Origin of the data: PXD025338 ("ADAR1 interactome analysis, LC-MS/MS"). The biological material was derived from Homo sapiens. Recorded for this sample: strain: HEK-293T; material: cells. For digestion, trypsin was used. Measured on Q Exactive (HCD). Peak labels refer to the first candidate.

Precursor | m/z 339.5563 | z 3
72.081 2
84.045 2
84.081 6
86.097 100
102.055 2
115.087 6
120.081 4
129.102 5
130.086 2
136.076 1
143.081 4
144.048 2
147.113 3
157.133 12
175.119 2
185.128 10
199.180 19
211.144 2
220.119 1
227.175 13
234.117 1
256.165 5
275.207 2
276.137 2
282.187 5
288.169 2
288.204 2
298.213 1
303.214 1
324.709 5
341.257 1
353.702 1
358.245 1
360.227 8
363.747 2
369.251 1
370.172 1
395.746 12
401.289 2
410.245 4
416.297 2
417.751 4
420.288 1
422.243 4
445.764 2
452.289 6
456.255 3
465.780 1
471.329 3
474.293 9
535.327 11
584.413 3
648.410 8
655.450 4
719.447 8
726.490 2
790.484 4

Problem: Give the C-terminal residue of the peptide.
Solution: That is lysine (K).

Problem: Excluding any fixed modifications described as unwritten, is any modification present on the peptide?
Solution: Reportable modification: yes; oxidation on M7.

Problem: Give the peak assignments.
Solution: 147.113 is y1 +K; 275.207 is y2 +K; 422.243 is y3 +M[+15.9949]; 535.327 is y4 +I; 648.410 is y5 +I; 324.709 is y5^2; 719.447 is y6 +A; 360.227 is y6^2; 790.484 is y7 +A; 395.746 is y7^2; 452.289 is y8^2 +L; 227.175 is b2 +IL; 298.213 is b3 +A; 369.251 is b4 +A; 129.102 is y1-18; 130.086 is y1-17; 358.245 is y3-64; 471.329 is y4-64; 584.413 is y5-64; 655.450 is y6-64; 726.490 is y7-64; 363.747 is y7-64^2; 420.288 is y8-64^2; 199.180 is a2; 341.257 is a4; 115.087 is int(AA-28); 143.081 is int(AA); 157.133 is int(LA-28); 185.128 is int(LA); 256.165 is int(LAA); 276.137 is int(M[+15.9949]K); 84.081 is imm. K-17; 86.097 is imm. L/I

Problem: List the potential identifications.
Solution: ILAAIIM[+15.9949]KK
Match probability: 0.99
Also possible: -